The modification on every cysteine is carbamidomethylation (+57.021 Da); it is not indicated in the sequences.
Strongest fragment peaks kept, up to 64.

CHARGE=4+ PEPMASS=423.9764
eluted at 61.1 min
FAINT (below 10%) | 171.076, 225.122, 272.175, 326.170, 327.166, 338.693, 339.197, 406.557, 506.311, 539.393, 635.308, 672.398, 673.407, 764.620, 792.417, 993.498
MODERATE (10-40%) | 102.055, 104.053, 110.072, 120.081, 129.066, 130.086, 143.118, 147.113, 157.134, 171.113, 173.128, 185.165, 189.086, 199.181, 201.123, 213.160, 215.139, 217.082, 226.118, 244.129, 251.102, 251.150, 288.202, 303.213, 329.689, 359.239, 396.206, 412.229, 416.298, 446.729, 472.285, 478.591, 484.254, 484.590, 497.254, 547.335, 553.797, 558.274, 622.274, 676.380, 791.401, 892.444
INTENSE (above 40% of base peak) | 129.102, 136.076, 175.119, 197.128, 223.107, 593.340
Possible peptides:
1) EITDKITTDEMIKR [0.99]
Modified residues: none | Precursor error: +0.1 ppm | Cleavages seen: 11 of 13 | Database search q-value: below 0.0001 | Protein match: Sister chromatid cohesion protein PDS5 homolog A (Pds5a, Q6A026) | Location: 30-43 | Measured neutral mass: 1691.876 Da
Annotation: {"102.06": "a(1)", "104.05": "Imm-M", "175.12": "y(1)", "215.14": "a(2)", "225.12": "b(2)-H2O", "303.21": "y(2)", "326.17": "b(3)-H2O", "329.69": "y(5)-H2O++", "338.69": "y(5)++", "396.21": "y(6)++", "412.23": "y(10)+++", "416.30": "y(3)", "446.73": "y(7)++", "484.25": "y(12)+++", "484.59": "y(12)+++ iso1", "497.25": "y(8)++", "547.34": "y(4)", "553.80": "y(9)++", "676.38": "y(5)", "791.40": "y(6)", "892.44": "y(7)", "993.50": "y(8)"}

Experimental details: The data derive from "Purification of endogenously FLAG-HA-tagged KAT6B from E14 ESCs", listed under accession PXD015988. Sampled organism(s): Mus musculus. Experimental condition: strain: E14 embryonic stem cells; material: nuclear extract; genotype: endogenous N-terminal FLAG-HA-tagged Kat6b; treatment: FLAG affinity purification, bait KAT6B; extract: anti-FLAG pull-down eluate, in-gel trypsin digest. The protein sample was treated with trypsin for digestion. Spectra were acquired by HCD fragmentation; the instrument was Orbitrap Fusion Lumos.